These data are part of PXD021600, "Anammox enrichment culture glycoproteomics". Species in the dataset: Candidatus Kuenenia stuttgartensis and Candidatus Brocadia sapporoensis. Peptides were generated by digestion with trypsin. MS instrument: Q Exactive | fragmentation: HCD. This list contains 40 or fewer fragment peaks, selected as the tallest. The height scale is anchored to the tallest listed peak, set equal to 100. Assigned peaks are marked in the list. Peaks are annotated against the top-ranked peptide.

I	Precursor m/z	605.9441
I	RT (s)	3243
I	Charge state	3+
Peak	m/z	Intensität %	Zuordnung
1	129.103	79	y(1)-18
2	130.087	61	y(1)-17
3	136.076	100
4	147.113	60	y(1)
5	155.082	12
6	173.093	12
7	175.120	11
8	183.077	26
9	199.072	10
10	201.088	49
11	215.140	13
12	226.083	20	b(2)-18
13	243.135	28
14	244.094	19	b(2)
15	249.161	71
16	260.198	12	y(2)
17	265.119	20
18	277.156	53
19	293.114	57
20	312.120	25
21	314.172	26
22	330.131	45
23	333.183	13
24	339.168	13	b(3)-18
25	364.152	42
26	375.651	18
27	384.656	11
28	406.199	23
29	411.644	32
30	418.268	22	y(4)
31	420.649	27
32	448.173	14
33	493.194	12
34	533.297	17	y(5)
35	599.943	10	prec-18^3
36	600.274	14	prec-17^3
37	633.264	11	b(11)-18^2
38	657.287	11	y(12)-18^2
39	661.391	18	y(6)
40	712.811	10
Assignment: ENLQAMDESVKDASLK + a calcium ion in place of two protons (+37.947 Da) (site open)
Chance of being right: 0.40